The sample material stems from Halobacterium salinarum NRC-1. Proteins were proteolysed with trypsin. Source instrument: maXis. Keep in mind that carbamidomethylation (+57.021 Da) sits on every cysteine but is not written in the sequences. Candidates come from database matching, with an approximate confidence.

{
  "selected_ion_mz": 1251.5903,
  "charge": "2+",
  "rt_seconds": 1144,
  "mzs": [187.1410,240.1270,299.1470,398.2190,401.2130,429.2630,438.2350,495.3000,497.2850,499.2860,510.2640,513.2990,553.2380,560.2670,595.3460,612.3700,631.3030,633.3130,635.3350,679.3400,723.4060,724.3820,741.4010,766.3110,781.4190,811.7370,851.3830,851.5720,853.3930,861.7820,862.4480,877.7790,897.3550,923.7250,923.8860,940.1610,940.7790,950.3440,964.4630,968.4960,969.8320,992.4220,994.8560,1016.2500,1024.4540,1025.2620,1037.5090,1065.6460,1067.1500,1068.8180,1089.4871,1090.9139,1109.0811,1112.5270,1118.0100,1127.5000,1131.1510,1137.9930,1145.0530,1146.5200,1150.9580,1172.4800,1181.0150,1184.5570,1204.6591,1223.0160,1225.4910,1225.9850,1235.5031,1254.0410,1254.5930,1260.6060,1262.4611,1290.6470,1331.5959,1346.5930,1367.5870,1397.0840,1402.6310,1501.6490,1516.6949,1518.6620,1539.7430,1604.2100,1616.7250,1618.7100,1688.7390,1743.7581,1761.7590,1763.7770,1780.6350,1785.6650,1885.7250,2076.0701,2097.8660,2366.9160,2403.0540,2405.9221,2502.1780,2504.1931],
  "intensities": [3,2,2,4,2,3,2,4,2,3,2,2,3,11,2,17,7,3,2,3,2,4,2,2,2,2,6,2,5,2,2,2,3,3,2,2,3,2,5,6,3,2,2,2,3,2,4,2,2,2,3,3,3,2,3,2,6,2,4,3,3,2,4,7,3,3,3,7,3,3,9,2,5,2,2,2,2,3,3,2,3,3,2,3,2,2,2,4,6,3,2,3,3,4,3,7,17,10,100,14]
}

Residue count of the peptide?
23 residues long.

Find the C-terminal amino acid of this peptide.
Lysine, symbol K.

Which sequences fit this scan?
TIIQGVEGSTNAM[Oxidation]GYLGYAYYSK - 99%

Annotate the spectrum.
a2 = 187.1410; b5-H2O = 495.3000; b5 = 513.2990; y4 = 560.2670; b6-NH3 = 595.3460; b6 = 612.3700; y5 = 631.3030; b7-H2O = 723.4060; b7-NH3 = 724.3820; b7 = 741.4010; b8-NH3 = 781.4190; y7 = 851.3830; y8 = 964.4630; b10-H2O = 968.4960; y10 = 1184.5570; y11 = 1331.5959; y12 = 1402.6310; y13 = 1516.6949; y16-H2O = 1743.7581; y16 = 1761.7590; precursor = 2502.1780

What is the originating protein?
ABC-type transport system periplasmicsubstrate-binding protein (Probable substrate phosphate) (phoX, Q9HS10), residues 221 to 243.

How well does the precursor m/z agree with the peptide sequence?
The error is -5.0 ppm, given a calculated m/z of 1251.5965.

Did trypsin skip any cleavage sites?
Missed sites: 0.

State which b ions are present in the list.
b5, b6 and b7.